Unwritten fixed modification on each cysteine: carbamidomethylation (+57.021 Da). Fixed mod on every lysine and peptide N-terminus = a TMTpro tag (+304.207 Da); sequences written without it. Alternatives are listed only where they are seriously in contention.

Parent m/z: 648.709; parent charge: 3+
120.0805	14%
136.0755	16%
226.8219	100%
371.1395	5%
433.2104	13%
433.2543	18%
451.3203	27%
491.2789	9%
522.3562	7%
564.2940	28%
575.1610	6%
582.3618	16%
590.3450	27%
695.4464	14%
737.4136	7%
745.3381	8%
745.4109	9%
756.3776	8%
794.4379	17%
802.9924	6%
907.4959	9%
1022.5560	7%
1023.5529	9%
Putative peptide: DAVFGLDVQLMK (99%)
Monoisotopic mass: 1943.1047 Da
Matched intensity: 42%
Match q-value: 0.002
Source protein: Serine protein kinase (prkA, Q6MR70)
Precursor neutral mass: 1943.105 Da
Order taken from the database: D1-A2, L6-D7, V8-Q9
Explained peaks: 451.3203 y1 +K | 582.3618 y2 +M | 695.4464 y3 +L | 491.2789 b2 +DA | 590.3450 b3 +V | 737.4136 b4 +F | 794.4379 b5 +G | 1022.5560 b7 +LD | 433.2104 internal FGLD | 120.0805 Imm-F | 1023.5529 b7 M+1

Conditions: The sample is from Bdellovibrio bacteriovorus HD100. Conditions of this sample: strain: HD100 and K-12 MG1655; material: cell pellet; genotype: wild type; medium: Ca/HEPES buffer. Protease for the digest: trypsin. Instrument used: Orbitrap Fusion Lumos.